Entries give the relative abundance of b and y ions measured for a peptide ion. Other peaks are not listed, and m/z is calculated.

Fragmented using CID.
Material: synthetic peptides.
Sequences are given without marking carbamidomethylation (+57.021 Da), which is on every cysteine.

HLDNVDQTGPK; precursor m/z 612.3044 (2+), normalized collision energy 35
244.17 = 32 (y2); 251.15 = 426 (b2); 290.15 = 1 (b5++); 301.19 = 46 (y3); 323.16 = 5 (y6++); 366.18 = 74 (b3)
372.70 = 3 (y7++); 402.23 = 49 (y4); 429.72 = 2 (y8++); 462.21 = 9 (b8++); 480.22 = 53 (b4); 487.23 = 3 (y9++)
490.73 = 9 (b9++); 530.29 = 223 (y5); 539.25 = 28 (b10++); 543.77 = 33 (y10++); 579.29 = 146 (b5); 645.32 = 175 (y6)
694.32 = 217 (b6); 744.39 = 72 (y7); 822.37 = 34 (b7); 858.43 = 230 (y8); 923.42 = 26 (b8); 973.46 = 999 (y9)
980.44 = 48 (b9); 1077.50 = 23 (b10); 1086.54 = 250 (y10)

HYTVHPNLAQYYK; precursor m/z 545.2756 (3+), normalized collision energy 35
237.12 = 8 (y3++); 251.13 = 4 (b4++); 301.13 = 80 (b2); 301.15 = 80 (y4++); 310.18 = 41 (y2); 368.18 = 13 (b6++)
393.21 = 11 (y6++); 402.18 = 17 (b3); 425.20 = 89 (b7++); 450.23 = 19 (y7++); 473.24 = 168 (y3); 481.75 = 51 (b8++)
498.76 = 999 (y8++); 501.25 = 115 (b4); 517.26 = 427 (b9++); 567.29 = 72 (y9++); 581.29 = 176 (b10++); 601.30 = 58 (y4)
616.82 = 24 (y10++); 638.30 = 466 (b5); 662.83 = 239 (b11++); 667.35 = 202 (y11++); 672.34 = 97 (y5); 735.36 = 23 (b6)
744.36 = 113 (b12++); 748.88 = 378 (y12++); 785.42 = 92 (y6); 849.40 = 7 (b7); 899.46 = 57 (y7); 962.48 = 6 (b8)
996.51 = 108 (y8); 1133.57 = 6 (y9); 1161.58 = 19 (b10); 1232.64 = 1 (y10); 1324.64 = 3 (b11)

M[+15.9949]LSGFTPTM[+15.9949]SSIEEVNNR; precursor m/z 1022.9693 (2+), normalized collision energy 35
289.16 = 14 (y2); 403.20 = 95 (y3); 405.18 = 26 (b4); 502.27 = 75 (y4); 524.26 = 48 (y9++); 552.25 = 41 (b5)
631.32 = 160 (y5); 648.30 = 27 (y11++); 653.30 = 131 (b6); 747.35 = 21 (y13++); 760.36 = 253 (y6); 849.39 = 54 (y15++)
851.40 = 56 (b8); 873.44 = 24 (y7); 892.91 = 175 (y16++); 949.45 = 47 (y17++); 960.47 = 190 (y8); 1047.51 = 177 (y9)
1085.46 = 13 (b10); 1172.50 = 39 (b11); 1194.54 = 52 (y10); 1285.58 = 141 (b12); 1392.64 = 999 (y12); 1414.62 = 124 (b13)
1493.69 = 356 (y13); 1543.67 = 90 (b14); 1642.73 = 57 (b15); 1697.78 = 136 (y15); 1756.78 = 22 (b16); 1784.81 = 37 (y16)

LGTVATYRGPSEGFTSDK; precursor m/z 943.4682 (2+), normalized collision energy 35
262.14 = 2 (y2); 272.16 = 25 (b3); 349.17 = 196 (y3); 371.23 = 42 (b4); 442.27 = 55 (b5); 450.22 = 260 (y4)
460.25 = 21 (b9++); 484.22 = 12 (y9++); 543.31 = 33 (b6); 552.30 = 15 (b11++); 597.29 = 101 (y5); 616.82 = 12 (b12++)
645.33 = 25 (b13++); 654.31 = 760 (y6); 672.31 = 33 (y12++); 706.38 = 38 (b7); 718.86 = 31 (b14++); 722.84 = 204 (y13++)
758.36 = 394 (y14++); 769.39 = 79 (b15++); 783.35 = 208 (y7); 807.89 = 278 (y15++); 858.42 = 301 (y16++); 862.48 = 770 (b8)
870.38 = 286 (y8); 870.42 = 286 (b17++); 886.93 = 280 (y17++); 919.50 = 358 (b9); 967.44 = 215 (y9); 1016.55 = 54 (b10)
1024.46 = 583 (y10); 1103.58 = 290 (b11); 1180.56 = 298 (y11); 1232.63 = 999 (b12); 1289.65 = 220 (b13); 1343.62 = 356 (y12)
1436.72 = 552 (b14); 1444.67 = 393 (y13); 1515.71 = 294 (y14); 1537.76 = 272 (b15); 1614.78 = 24 (y15); 1624.80 = 155 (b16)
1739.82 = 311 (b17)

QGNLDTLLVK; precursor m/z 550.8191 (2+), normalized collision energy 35
186.09 = 18 (b2); 246.18 = 266 (y2); 287.20 = 5 (y5++); 300.13 = 40 (b3); 359.27 = 249 (y3); 401.26 = 23 (y7++)
413.21 = 63 (b4); 458.28 = 137 (y8++); 472.35 = 180 (y4); 528.24 = 111 (b5); 573.40 = 647 (y5); 629.29 = 27 (b6)
688.42 = 999 (y6); 742.37 = 15 (b7); 801.51 = 207 (y7); 855.46 = 37 (b8); 915.55 = 131 (y8); 954.53 = 122 (b9)
972.57 = 85 (y9)

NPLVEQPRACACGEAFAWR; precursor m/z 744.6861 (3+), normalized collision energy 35
212.10 = 8 (b2); 290.16 = 8 (y4++); 325.19 = 122 (b3); 361.20 = 9 (y2); 390.20 = 3 (y6++); 418.71 = 2 (y7++)
424.26 = 97 (b4); 432.24 = 22 (y3); 503.28 = 7 (b9++); 534.24 = 13 (y9++); 553.30 = 49 (b5); 579.30 = 47 (y4)
583.29 = 11 (b10++); 614.26 = 21 (y10++); 618.81 = 18 (b11++); 649.77 = 7 (y11++); 650.34 = 55 (y5); 681.36 = 108 (b6)
698.83 = 31 (b12++); 727.34 = 89 (b13++); 727.82 = 55 (y12++); 776.35 = 574 (y13++); 778.41 = 6 (b7); 779.38 = 16 (y6)
791.86 = 31 (b14++); 827.38 = 16 (b15++); 836.40 = 37 (y7); 840.38 = 258 (y14++); 900.91 = 26 (b16++); 904.90 = 696 (y15++)
934.51 = 9 (b8); 936.43 = 49 (b17++); 954.44 = 999 (y16++); 996.44 = 33 (y8); 1005.55 = 7 (b9); 1010.98 = 182 (y17++)
1029.47 = 24 (b18++); 1059.50 = 17 (y18++); 1067.47 = 16 (y9); 1165.58 = 2 (b10); 1227.50 = 7 (y10); 1236.62 = 4 (b11)
1298.54 = 6 (y11); 1454.64 = 1 (y12); 1551.69 = 1 (y13)

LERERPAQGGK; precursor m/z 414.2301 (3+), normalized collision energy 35
131.08 = 12 (y3++); 147.11 = 54 (y1); 195.11 = 8 (y4++); 204.13 = 22 (y2); 243.13 = 51 (b2); 261.16 = 31 (y3)
279.16 = 24 (y6++); 342.69 = 339 (b5++); 357.21 = 74 (y7++); 389.21 = 17 (y4); 391.22 = 40 (b6++); 399.24 = 62 (b3)
421.73 = 12 (y8++); 426.74 = 95 (b7++); 460.25 = 24 (y5); 490.77 = 85 (b8++); 499.78 = 198 (y9++); 519.28 = 314 (b9++)
528.28 = 62 (b4); 547.79 = 999 (b10++); 557.30 = 859 (y6); 564.30 = 16 (y10++); 684.38 = 19 (b5); 781.43 = 8 (b6)

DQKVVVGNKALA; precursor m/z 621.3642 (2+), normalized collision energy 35
203.14 = 38 (y2); 244.09 = 184 (b2); 274.18 = 27 (y3); 287.17 = 10 (y6++); 335.20 = 7 (b6++); 372.19 = 165 (b3)
386.24 = 19 (y8++); 402.27 = 84 (y4); 420.73 = 4 (b8++); 471.26 = 679 (b4); 499.82 = 453 (y10++); 516.31 = 78 (y5)
520.30 = 368 (b10++); 570.32 = 568 (b5); 573.34 = 789 (y6); 576.84 = 913 (b11++); 669.39 = 507 (b6); 672.40 = 709 (y7)
726.41 = 81 (b7); 771.47 = 999 (y8); 840.46 = 74 (b8); 870.54 = 564 (y9); 968.55 = 123 (b9); 998.64 = 128 (y10)
1039.59 = 106 (b10); 1126.69 = 6 (y11); 1152.67 = 4 (b11)

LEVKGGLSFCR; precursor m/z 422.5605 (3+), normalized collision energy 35
168.08 = 1 (y2++); 175.12 = 10 (y1); 241.61 = 45 (y3++); 243.13 = 261 (b2); 264.16 = 1 (b5++); 285.13 = 119 (y4++)
292.67 = 5 (b6++); 335.15 = 129 (y2); 341.67 = 7 (y5++); 342.20 = 31 (b3); 349.22 = 28 (b7++); 370.18 = 7 (y6++)
392.73 = 35 (b8++); 462.74 = 65 (y8++); 466.27 = 4 (b9++); 470.30 = 3 (b4); 482.22 = 116 (y3); 512.27 = 999 (y9++)
527.32 = 6 (b5); 546.28 = 2 (b10++); 569.25 = 87 (y4); 576.80 = 210 (y10++); 584.34 = 22 (b6); 682.33 = 1 (y5)
697.42 = 75 (b7); 739.36 = 3 (y6); 784.46 = 16 (b8); 796.38 = 25 (y7); 1023.54 = 1 (y9)

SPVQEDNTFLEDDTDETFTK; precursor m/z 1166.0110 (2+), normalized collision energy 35
395.23 = 174 (y3); 412.22 = 73 (b4); 496.28 = 147 (y4); 541.26 = 96 (b5); 625.32 = 231 (y5); 656.29 = 167 (b6)
657.29 = 34 (y11++); 730.83 = 27 (y12++); 740.35 = 83 (y6); 770.33 = 96 (b7); 781.35 = 17 (y13++); 838.37 = 47 (y14++)
841.39 = 289 (y7); 871.38 = 191 (b8); 956.42 = 490 (y8); 960.41 = 46 (y16++); 1018.45 = 255 (b9); 1024.43 = 243 (y17++)
1071.45 = 826 (y9); 1073.97 = 128 (y18++); 1122.49 = 190 (y19++); 1131.53 = 168 (b10); 1200.49 = 981 (y10); 1260.57 = 249 (b11)
1313.57 = 999 (y11); 1375.60 = 170 (b12); 1460.64 = 906 (y12); 1490.63 = 167 (b13); 1561.69 = 390 (y13); 1591.68 = 69 (b14)
1675.73 = 353 (y14); 1706.70 = 168 (b15); 1790.76 = 364 (y15); 1835.75 = 96 (b16); 1919.80 = 231 (y16); 1936.79 = 57 (b17)

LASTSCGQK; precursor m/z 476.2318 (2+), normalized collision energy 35
147.11 = 65 (y1); 185.13 = 328 (b2); 272.16 = 133 (b3); 275.17 = 12 (y2); 290.13 = 29 (y5++); 332.19 = 60 (y3)
340.66 = 60 (y6++); 373.21 = 12 (b4); 384.17 = 337 (y7++); 419.69 = 63 (y8++); 492.22 = 120 (y4); 579.26 = 204 (y5)
620.27 = 41 (b6); 677.29 = 96 (b7); 680.30 = 103 (y6); 767.34 = 999 (y7); 805.35 = 151 (b8); 838.37 = 57 (y8)

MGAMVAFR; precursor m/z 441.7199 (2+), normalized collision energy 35
175.12 = 75 (y1); 189.07 = 244 (b2); 260.11 = 586 (b3); 312.17 = 22 (y5++); 322.19 = 193 (y2); 347.69 = 66 (y6++)
376.20 = 16 (y7++); 391.15 = 367 (b4); 393.22 = 956 (y3); 490.22 = 505 (b5); 492.29 = 999 (y4); 561.25 = 127 (b6)
623.33 = 614 (y5); 694.37 = 443 (y6); 708.32 = 70 (b7); 751.39 = 747 (y7)

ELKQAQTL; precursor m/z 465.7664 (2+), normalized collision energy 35
132.10 = 23 (y1); 233.15 = 999 (y2); 243.13 = 102 (b2); 344.70 = 144 (y6++); 349.70 = 13 (b6++); 361.21 = 248 (y3)
371.23 = 41 (b3); 400.22 = 387 (b7++); 432.25 = 62 (y4); 499.29 = 30 (b4); 560.30 = 179 (y5); 570.32 = 79 (b5)
688.40 = 360 (y6); 698.38 = 340 (b6); 799.43 = 79 (b7); 801.48 = 4 (y7)

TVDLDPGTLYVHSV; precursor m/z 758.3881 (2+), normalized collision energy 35
316.15 = 116 (b3); 342.18 = 40 (y3); 409.72 = 1 (y7++); 429.23 = 63 (b4); 438.23 = 1 (y8++); 441.25 = 43 (y4)
486.76 = 28 (y9++); 544.26 = 467 (b5); 544.27 = 467 (y10++); 600.82 = 4 (y11++); 604.31 = 189 (y5); 641.31 = 13 (b6)
656.33 = 15 (b12++); 658.33 = 78 (y12++); 698.34 = 15 (b7); 699.85 = 25 (b13++); 707.86 = 4 (y13++); 717.39 = 73 (y6)
799.38 = 52 (b8); 818.44 = 27 (y7); 875.46 = 30 (y8); 912.47 = 152 (b9); 972.51 = 999 (y9); 1075.53 = 44 (b10)
1087.54 = 248 (y10); 1174.60 = 37 (b11); 1200.63 = 54 (y11); 1311.66 = 5 (b12); 1315.65 = 173 (y12)